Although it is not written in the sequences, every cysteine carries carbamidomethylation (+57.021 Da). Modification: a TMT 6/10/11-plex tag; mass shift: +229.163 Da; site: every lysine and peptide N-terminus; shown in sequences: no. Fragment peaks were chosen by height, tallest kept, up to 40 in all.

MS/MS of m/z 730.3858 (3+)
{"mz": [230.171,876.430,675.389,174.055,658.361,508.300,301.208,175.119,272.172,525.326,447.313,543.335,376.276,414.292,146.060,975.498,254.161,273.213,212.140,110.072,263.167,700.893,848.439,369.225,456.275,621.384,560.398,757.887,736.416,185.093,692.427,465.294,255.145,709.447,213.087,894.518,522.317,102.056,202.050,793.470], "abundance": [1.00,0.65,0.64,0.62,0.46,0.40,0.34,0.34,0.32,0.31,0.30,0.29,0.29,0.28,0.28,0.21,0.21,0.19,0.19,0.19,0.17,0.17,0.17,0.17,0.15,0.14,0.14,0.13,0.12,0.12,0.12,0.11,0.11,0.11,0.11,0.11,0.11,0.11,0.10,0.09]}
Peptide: ALEDW[Dioxidation]VSSETTALPRPR 0.90
Formula: C92[13C]4H154N25[15N]O32
Theoretical neutral mass: 2188.1327 Da
Error: +1.3 ppm
Matched intensity: 64%
Species: Mus musculus
Observed mass: 2188.136 Da
Fragment annotation: Imm-E (102.056) | y1 (175.119) | whole tag (230.171) | y2-H2O (254.161) | y2-NH3 (255.145) | y4²⁺ (263.167) | y2 (272.172) | a1 (273.213) | b1 (301.208) | b2 (414.292) | y8²⁺ (456.275) | y4-NH3 (508.300) | y4 (525.326) | b3 (543.335) | y5-NH3 (621.384) | b4 (658.361) | y6-NH3 (692.427) | y6 (709.447) | y13-NH3²⁺ (757.887) | y7-NH3 (793.470) | a5 (848.439) | b5 (876.430) | y8-NH3 (894.518) | b6 (975.498)

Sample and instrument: Species sampled: Mus musculus. Recorded for this sample: strain: C57BL/6 background; material: tibialis anterior muscle; health: mixed: healthy and Duchenne muscular dystrophy models; time: 80 weeks of age; multiplexed genotypes: wild type, mdx, mdx52 (3 mice each); fraction: IEF fraction 61. Peptides were generated by digestion with trypsin. Instrument: Q Exactive (fragmentation by HCD).